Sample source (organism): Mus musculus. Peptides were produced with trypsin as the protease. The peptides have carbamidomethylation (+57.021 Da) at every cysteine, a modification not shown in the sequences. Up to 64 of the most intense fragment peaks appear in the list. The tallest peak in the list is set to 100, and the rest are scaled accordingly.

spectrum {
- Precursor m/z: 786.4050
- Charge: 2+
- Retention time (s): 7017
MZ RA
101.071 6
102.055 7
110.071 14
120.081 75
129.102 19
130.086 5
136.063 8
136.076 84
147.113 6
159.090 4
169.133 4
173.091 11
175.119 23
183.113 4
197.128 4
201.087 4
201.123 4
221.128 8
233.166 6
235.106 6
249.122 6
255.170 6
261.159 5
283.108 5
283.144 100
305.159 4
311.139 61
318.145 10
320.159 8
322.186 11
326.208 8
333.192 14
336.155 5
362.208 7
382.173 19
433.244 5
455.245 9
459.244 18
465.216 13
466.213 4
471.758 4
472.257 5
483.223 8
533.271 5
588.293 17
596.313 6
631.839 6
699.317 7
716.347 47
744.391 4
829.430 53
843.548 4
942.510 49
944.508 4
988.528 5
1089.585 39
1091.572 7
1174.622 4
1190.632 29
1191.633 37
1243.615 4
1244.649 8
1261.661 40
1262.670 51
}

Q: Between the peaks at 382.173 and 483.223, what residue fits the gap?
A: Observed difference: 101.050. Matching residue: threonine (T). Residue mass: 101.048.

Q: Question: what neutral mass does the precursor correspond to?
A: Computed: 1570.795 Da. Method: (m/z − 1.00728) × 2.

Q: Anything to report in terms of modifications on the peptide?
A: None.

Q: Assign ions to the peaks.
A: 175.119 y1 +R, 322.186 y2 +F, 459.244 y3 +H, 588.293 y4 +E, 716.347 y5 +Q, 829.430 y6 +I, 942.510 y7 +L, 471.758 y7++, 1089.585 y8 +F, 1190.632 y9 +T, 1261.661 y10 +A, 311.139 b2 +FY, 382.173 b3 +A, 483.223 b4 +T, 305.159 y2-NH3, 699.317 y5-NH3, 1244.649 y10-NH3, 465.216 b4-H2O, 283.144 a2, 173.091 int(AT), 221.128 int(TF-CO), 233.166 int(FL-CO), 235.106 int(YA), 249.122 int(TF), 261.159 int(FL), 318.145 int(YAT-H2O), 320.159 int(ATF), 336.155 int(YAT), 362.208 int(TFL), 433.244 int(ATFL), 101.071 imm Q, 102.055 imm E, 110.071 imm H, 120.081 imm F, 136.076 imm Y, 472.257 y7++ isotope, 1191.633 y9 isotope, 1262.670 y10 isotope

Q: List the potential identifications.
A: FYATFLIQEHFR (firm, 99%)